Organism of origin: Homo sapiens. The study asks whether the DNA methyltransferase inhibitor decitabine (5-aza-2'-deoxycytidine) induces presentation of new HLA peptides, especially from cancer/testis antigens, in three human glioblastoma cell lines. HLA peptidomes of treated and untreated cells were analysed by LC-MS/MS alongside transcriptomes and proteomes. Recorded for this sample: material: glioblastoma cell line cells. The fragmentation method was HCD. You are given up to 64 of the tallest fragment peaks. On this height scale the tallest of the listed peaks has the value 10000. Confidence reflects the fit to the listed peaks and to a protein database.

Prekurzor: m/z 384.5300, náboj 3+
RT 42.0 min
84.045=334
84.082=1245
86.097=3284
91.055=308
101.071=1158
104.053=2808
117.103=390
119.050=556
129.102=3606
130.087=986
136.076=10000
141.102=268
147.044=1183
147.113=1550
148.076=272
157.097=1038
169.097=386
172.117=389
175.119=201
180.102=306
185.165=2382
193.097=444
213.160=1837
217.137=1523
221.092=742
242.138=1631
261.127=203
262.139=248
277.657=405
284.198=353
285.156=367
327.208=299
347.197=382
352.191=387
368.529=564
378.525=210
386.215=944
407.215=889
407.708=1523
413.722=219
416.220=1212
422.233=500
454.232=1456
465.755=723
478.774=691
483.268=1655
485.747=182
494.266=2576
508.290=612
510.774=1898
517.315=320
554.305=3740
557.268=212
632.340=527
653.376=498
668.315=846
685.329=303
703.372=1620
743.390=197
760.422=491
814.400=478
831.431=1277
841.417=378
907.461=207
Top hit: YGVQADRVDK isolated at M+1
Match confidence: fairly confident
Alternatives: -
Formula: C49H79N15O17 | Share of listed intensity explained: 48% | Source protein: Src substrate cortactin (CTTN, Q14247) | Taxon: Homo sapiens | Neutral mass: 1150.568 Da (M+1 peak)
Fragment ions:
imm Y: 136.076
y1-18: 129.102
y9^2+: 494.266
y6: 703.372
y1: 147.113
y7-17^2+: 407.708
y7: 831.431
imm K-17: 84.082
y7^2+: 416.220
imm Q: 101.071
y1-17: 130.087
y7-18^2+: 407.215
b2: 221.092
y8^2+: 465.755
y5: 632.340
y7-17: 814.400
a2: 193.097
y6^2+: 352.191
int(GVQ): 285.156
imm Q-17: 84.045
y4: 517.315
y2: 262.139
prec-17^3+: 378.525
y9-17^2+: 485.747